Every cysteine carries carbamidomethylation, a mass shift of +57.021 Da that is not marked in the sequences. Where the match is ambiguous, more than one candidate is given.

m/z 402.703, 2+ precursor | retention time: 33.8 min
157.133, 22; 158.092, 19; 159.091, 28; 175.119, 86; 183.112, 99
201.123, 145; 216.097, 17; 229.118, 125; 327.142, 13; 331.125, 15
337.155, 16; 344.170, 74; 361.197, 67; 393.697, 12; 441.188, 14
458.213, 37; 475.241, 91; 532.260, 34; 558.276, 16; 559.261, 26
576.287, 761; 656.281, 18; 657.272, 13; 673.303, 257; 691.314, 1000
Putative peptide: IDTNWR
ID confidence: 99%
Formula: C35H53N11O11 | Bonds covered: 5 of 5 | Order taken from the database: none
Labelled peaks: 175.12 y1+; 361.20 y2+; 475.24 y3+; 576.29 y4+; 691.31 y5+; 229.12 b2+; 158.09 y1-NH3+; 344.17 y2-NH3+; 458.21 y3-NH3+; 558.28 y4-H2O+; 559.26 y4-NH3+; 673.30 y5-H2O+; 337.16 y5-H2O++; 201.12 a2+; 393.70 precursor-H2O++; 216.10 internal TN; 331.13 internal DTN; 159.09 Imm-W

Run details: Species: Homo sapiens. The sample was digested using trypsin. How were the ions fragmented? By HCD.